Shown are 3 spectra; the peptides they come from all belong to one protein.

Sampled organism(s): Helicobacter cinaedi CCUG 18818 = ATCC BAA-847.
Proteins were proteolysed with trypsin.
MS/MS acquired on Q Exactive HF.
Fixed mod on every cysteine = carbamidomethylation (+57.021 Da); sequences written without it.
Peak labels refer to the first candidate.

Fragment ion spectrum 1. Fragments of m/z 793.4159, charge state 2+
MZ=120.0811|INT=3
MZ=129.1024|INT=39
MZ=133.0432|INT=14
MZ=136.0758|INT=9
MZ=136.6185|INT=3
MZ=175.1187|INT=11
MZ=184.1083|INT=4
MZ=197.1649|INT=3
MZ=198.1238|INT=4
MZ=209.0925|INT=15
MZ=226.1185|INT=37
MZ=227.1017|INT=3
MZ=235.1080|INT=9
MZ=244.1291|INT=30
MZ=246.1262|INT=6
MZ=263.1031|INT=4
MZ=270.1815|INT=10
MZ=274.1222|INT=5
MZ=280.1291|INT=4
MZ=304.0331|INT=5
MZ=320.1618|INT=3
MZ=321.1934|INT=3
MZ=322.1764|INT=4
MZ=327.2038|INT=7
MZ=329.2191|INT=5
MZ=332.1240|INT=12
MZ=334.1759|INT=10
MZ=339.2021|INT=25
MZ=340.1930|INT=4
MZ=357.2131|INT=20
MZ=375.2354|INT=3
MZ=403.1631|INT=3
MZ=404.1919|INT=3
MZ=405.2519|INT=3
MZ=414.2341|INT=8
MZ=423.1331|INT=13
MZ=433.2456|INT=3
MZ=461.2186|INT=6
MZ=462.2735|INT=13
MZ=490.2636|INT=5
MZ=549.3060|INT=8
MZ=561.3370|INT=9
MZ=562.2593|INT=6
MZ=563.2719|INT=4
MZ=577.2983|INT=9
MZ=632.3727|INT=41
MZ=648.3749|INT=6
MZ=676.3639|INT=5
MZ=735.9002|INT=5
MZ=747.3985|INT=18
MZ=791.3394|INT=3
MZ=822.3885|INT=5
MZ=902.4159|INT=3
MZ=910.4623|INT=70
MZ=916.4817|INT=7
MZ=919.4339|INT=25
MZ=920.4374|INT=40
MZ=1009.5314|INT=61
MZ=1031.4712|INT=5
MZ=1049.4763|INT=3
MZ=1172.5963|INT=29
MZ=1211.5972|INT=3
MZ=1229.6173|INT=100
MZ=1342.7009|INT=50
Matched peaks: 175.1187 is y1 +R | 375.2354 is y3 +SI | 561.3370 is y5 +VS | 632.3727 is y6 +A | 747.3985 is y7 +D | 910.4623 is y8 +Y | 1009.5314 is y9 +V | 1172.5963 is y10 +Y | 1229.6173 is y11 +G | 1342.7009 is y12 +L | 735.9002 is y13(2+) +K | 244.1291 is b2 +DK | 357.2131 is b3 +L | 414.2341 is b4 +G | 577.2983 is b5 +Y | 676.3639 is b6 +V | 1211.5972 is b11 | 226.1185 is b2-H2O | 227.1017 is b2-NH3 | 339.2021 is b3-H2O | 329.2191 is a3 | 549.3060 is a5 | 648.3749 is a6 | 320.1618 is int GYV | 334.1759 is int LGY | 433.2456 is int LGYV | 462.2735 is int KLGY | 136.0758 is Imm-Y
Sequence: DKLGYVYDAVSSIR
Chance of being right: 0.99

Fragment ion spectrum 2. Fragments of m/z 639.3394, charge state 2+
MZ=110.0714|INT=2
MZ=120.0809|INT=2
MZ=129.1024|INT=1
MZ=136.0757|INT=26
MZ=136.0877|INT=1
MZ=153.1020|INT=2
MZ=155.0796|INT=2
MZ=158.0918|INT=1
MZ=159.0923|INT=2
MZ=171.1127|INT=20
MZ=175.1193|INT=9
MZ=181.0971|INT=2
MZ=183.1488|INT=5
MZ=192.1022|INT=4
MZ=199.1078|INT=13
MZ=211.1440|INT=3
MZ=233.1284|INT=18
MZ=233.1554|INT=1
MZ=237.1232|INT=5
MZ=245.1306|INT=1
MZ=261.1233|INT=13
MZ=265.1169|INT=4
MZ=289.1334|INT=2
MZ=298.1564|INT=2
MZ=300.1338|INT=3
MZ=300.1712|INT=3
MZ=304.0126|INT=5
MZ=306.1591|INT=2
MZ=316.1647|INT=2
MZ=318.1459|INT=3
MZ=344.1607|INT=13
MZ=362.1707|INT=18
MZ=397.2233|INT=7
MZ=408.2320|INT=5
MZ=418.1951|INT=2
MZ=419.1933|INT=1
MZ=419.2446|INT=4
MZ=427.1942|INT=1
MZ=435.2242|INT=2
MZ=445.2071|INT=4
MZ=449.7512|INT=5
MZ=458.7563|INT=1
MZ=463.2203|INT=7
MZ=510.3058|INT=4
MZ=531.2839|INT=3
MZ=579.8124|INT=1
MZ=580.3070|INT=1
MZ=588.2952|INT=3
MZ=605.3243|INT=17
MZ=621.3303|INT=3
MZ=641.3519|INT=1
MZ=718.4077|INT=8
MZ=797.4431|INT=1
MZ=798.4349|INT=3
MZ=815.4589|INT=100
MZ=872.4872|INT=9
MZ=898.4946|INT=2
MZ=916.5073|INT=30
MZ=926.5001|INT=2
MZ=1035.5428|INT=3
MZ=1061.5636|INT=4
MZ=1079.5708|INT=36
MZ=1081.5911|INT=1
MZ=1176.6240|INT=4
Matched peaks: 175.1193 is y1 +R | 306.1591 is y2 +M | 419.2446 is y3 +L | 605.3243 is y4 +W | 718.4077 is y5 +I | 815.4589 is y6 +P | 408.2320 is y6(2+) | 916.5073 is y7 +T | 458.7563 is y7(2+) | 1079.5708 is y8 +Y | 1176.6240 is y9 +P | 199.1078 is b2 +TP | 362.1707 is b3 +Y | 463.2203 is b4 +T | 158.0918 is y1-NH3 | 289.1334 is y2-NH3 | 588.2952 is y4-NH3 | 798.4349 is y6-NH3 | 898.4946 is y7-H2O | 449.7512 is y7-H2O(2+) | 1061.5636 is y8-H2O | 531.2839 is y8-H2O(2+) | 579.8124 is y9-H2O(2+) | 580.3070 is y9-NH3(2+) | 181.0971 is b2-H2O | 344.1607 is b3-H2O | 445.2071 is b4-H2O | 171.1127 is a2 | 435.2242 is a4 | 183.1488 is int PI-CO | 211.1440 is int PI | 233.1284 is int PY-CO | 237.1232 is int YT-CO | 245.1306 is int LM | 261.1233 is int PY | 265.1169 is int YT | 300.1712 is int IW | 397.2233 is int PIW | 510.3058 is int PIWL | 641.3519 is int PIWLM | 136.0757 is Imm-Y | 159.0923 is Imm-W
Sequence: TPYTPIWLMR
Chance of being right: 0.99

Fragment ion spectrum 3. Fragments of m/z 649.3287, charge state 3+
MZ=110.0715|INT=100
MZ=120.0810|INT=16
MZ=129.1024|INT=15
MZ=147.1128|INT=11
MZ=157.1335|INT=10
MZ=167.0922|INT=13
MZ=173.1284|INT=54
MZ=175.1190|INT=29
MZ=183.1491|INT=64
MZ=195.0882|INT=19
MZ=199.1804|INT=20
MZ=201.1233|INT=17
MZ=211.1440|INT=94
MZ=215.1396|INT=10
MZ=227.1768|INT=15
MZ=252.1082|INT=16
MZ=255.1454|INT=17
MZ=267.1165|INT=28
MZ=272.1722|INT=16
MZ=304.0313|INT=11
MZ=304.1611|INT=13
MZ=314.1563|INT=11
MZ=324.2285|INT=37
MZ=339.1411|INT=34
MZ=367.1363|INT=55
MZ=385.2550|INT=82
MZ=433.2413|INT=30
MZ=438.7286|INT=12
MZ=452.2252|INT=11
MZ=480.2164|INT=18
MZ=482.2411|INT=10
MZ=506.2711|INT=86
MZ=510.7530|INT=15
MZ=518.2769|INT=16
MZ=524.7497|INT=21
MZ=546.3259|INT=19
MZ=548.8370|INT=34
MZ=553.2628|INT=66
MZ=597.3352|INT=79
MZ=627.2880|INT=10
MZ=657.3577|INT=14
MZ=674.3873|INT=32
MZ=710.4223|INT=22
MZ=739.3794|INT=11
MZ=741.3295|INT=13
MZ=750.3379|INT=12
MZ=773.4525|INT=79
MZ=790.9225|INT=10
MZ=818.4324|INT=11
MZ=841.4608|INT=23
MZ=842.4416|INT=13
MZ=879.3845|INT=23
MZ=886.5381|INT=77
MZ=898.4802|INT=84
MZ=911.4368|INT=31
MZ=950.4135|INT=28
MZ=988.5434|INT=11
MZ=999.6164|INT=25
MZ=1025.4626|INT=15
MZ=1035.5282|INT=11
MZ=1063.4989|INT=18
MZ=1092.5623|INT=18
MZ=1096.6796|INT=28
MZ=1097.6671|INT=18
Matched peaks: 175.1190 is y1 +R | 272.1722 is y2 +P | 385.2550 is y3 +L | 597.3352 is y5 +PD | 710.4223 is y6 +L | 841.4608 is y7 +M | 898.4802 is y8 +G | 518.2769 is y9(2+) +H | 1092.5623 is y10 +G | 367.1363 is b4 | 480.2164 is b5 +I | 627.2880 is b6 +F | 741.3295 is b7 +N | 911.4368 is b9 +LG | 524.7497 is b10(2+) +H | 553.2628 is b11(2+) +G | 255.1454 is y2-NH3 | 339.1411 is a4 | 452.2252 is a5 | 252.1082 is int GGH | 110.0715 is Imm-H | 120.0810 is Imm-F
Sequence: DGGHIFNLGHGMLPDLPR
Chance of being right: 0.99
Probably co-isolated: SIPLIVQISQAK/2 at m/z 648.90, with 147.1128 is y1 | 201.1233 is b2 | 433.2413 is y4 | 546.3259 is y5 | 674.3873 is y6 | 773.4525 is y7 | 886.5381 is y8 | 999.6164 is y9 | 1096.6796 is y10

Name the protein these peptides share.
Uroporphyrinogen decarboxylase (hemE, A0AAI8QG56).

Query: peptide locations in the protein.
TPYTPIWLMR (12-21), DKLGYVYDAVSSIR (111-124), DGGHIFNLGHGMLPDLPR (306-323).

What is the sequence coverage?
Coverage = 42/339 residues = 12%.